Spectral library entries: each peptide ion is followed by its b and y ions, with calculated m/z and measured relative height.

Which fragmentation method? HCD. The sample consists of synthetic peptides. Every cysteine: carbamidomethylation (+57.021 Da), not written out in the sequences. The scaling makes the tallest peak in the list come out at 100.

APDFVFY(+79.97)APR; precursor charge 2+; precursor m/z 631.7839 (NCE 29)
(169.097 9) <b2>
(175.119 3) <y1>
(272.172 6) <y2>
(284.124 21) <b3>
(343.209 6) <y3>
(416.691 2) <y6^2+>
(431.193 14) <b4>
(530.261 11) <b5>
(586.238 21) <y4>
(596.265 38) <y9^2+>
(733.307 100) <y5>
(832.375 55) <y6>
(920.359 2) <b7>
(979.444 32) <y7>
(1094.471 36) <y8>
(1191.523 2) <y9>

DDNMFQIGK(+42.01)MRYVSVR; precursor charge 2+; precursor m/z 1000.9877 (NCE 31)
(175.119 22) <y1>
(345.104 16) <b3>
(361.219 4) <y3>
(476.145 11) <b4>
(569.313 2) <y9^2+>
(623.213 2) <b5>
(623.351 8) <y5>
(625.856 3) <y10^2+>
(763.419 2) <y12^2+>
(864.356 2) <b7>
(885.961 100) <y14^2+>
(943.474 57) <y15^2+>
(1378.624 2) <b11>
(1826.856 3) <b15>

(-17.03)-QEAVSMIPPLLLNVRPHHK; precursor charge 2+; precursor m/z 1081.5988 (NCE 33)
(147.113 2) <y1>
(284.172 4) <y2>
(312.119 10) <b3>
(411.187 42) <b4>
(498.219 39) <b5>
(518.283 5) <y4>
(629.260 4) <b6>
(662.404 8) <y11^2+>
(674.385 3) <y5>
(710.930 68) <y12^2+>
(742.344 2) <b7>
(767.472 2) <y13^2+>
(773.453 2) <y6>
(876.509 1) <y15^2+>
(887.496 5) <y7>
(1000.580 5) <y8>
(1113.664 4) <y9>
(1226.748 2) <y10>
(1323.801 12) <y11>
(1420.854 100) <y12>
(1533.938 5) <y13>
(1644.914 1) <b15>
(1664.978 1) <y14>
(1752.010 2) <y15>

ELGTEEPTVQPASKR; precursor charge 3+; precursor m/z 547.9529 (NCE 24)
(243.134 9) <b2>
(279.672 9) <y5^2+>
(343.701 3) <y6^2+>
(401.203 2) <b4>
(492.285 100) <y9^2+>
(556.807 61) <y10^2+>
(558.336 36) <y5>
(621.328 92) <y11^2+>
(671.852 16) <y12^2+>
(686.394 8) <y6>
(700.362 95) <y13^2+>
(756.904 3) <y14^2+>
(857.389 3) <b8>
(956.457 3) <b9>
(983.563 3) <y9>

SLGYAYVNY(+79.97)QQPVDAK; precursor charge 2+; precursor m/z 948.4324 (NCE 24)
(147.113 7) <y1>
(201.123 7) <b2>
(218.150 18) <y2>
(258.145 13) <b3>
(333.177 24) <y3>
(421.208 14) <b4>
(432.245 2) <y4>
(492.245 25) <b5>
(529.298 100) <y5>
(621.282 5) <y10^2+>
(655.309 16) <b6>
(657.357 13) <y6>
(702.813 16) <y11^2+>
(738.332 12) <y12^2+>
(754.377 17) <b7>
(785.415 12) <y7>
(819.864 11) <y13^2+>
(848.374 28) <y14^2+>
(868.420 5) <b8>
(904.916 3) <y15^2+>
(1028.445 19) <y8>
(1111.450 6) <b9>
(1142.488 82) <y9>
(1239.508 7) <b10>
(1241.556 63) <y10>
(1367.567 27) <b11>
(1404.620 55) <y11>
(1475.657 31) <y12>
(1563.688 5) <b13>
(1678.715 3) <b14>
(1695.741 2) <y14>

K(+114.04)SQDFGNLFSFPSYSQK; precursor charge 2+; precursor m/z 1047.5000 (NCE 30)
(147.113 4) <y1>
(275.171 5) <y2>
(330.177 7) <b2>
(362.203 22) <y3>
(458.236 8) <b3>
(525.267 9) <y4>
(573.263 10) <b4>
(612.299 8) <y5>
(693.328 2) <b11^2+>
(709.352 100) <y6>
(720.331 10) <b5>
(777.353 4) <b6>
(856.420 20) <y7>
(891.396 5) <b7>
(926.431 3) <y16^2+>
(943.452 30) <y8>
(1004.480 8) <b8>
(1090.520 22) <y9>
(1151.548 5) <b9>
(1203.604 10) <y10>
(1238.580 3) <b10>
(1317.647 4) <y11>
(1374.669 13) <y12>
(1385.648 5) <b11>
(1521.737 5) <y13>
(1636.764 3) <y14>
(1764.823 1) <y15>
(1851.855 1) <y16>

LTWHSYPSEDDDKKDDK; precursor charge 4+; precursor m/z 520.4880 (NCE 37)
(147.113 54) <y1>
(189.087 12) <y3^2+>
(215.139 22) <b2>
(262.140 100) <y2>
(317.182 16) <y5^2+>
(374.695 19) <y6^2+>
(377.167 37) <y3>
(431.193 7) <y11^3+>
(432.209 14) <y7^2+>
(489.722 14) <y8^2+>
(505.262 41) <y4>
(538.277 7) <b4>
(554.244 25) <y9^2+>
(560.245 19) <y14^3+>
(597.760 29) <y10^2+>
(622.271 3) <y15^3+>
(625.309 11) <b5>
(633.357 30) <y5>
(646.286 87) <y11^2+>
(655.954 4) <y16^3+>
(727.818 10) <y12^2+>
(748.384 20) <y6>
(771.334 13) <y13^2+>
(788.373 8) <b6>
(839.863 11) <y14^2+>
(863.411 17) <y7>
(978.437 22) <y8>
(1107.480 13) <y9>
(1194.512 21) <y10>
(1291.565 14) <y11>
(1454.628 3) <y12>
(1541.660 2) <y13>

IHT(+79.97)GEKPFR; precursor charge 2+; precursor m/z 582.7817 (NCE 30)
(175.119 23) <y1>
(251.150 100) <b2>
(419.240 22) <y3>
(432.164 11) <b3>
(526.240 50) <y8^2+>
(547.335 23) <y4>
(618.228 11) <b5>
(733.399 59) <y6>
(746.323 4) <b6>
(914.413 17) <y7>

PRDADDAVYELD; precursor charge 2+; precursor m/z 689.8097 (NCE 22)
(134.045 4) <y1>
(247.129 33) <y2>
(376.171 8) <y3>
(420.696 4) <b8^2+>
(502.228 13) <b9^2+>
(539.235 14) <y4>
(555.252 2) <b5>
(566.749 100) <b10^2+>
(623.291 41) <b11^2+>
(638.303 1) <y5>
(670.279 4) <b6>
(741.316 6) <b7>
(840.385 39) <b8>
(1003.448 19) <b9>
(1132.491 42) <b10>

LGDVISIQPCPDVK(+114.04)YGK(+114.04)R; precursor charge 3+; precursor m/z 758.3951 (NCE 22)
(171.113 3) <b2>
(175.119 2) <y1>
(286.140 25) <b3>
(385.208 33) <b4>
(440.243 2) <y5^2+>
(474.278 4) <y3>
(489.778 2) <y6^2+>
(498.292 18) <b5>
(585.324 5) <b6>
(595.817 10) <y8^2+>
(637.342 6) <y4>
(675.833 2) <y9^2+>
(698.408 3) <b7>
(724.359 94) <y10^2+>
(788.388 26) <y11^2+>
(826.467 6) <b8>
(844.930 17) <y12^2+>
(879.480 5) <y5>
(888.446 100) <y13^2+>
(944.989 68) <y14^2+>
(978.548 2) <y6>
(994.523 6) <y15^2+>
(1052.036 6) <y16^2+>
(1080.547 10) <y17^2+>
(1190.628 11) <y8>
(1447.711 15) <y10>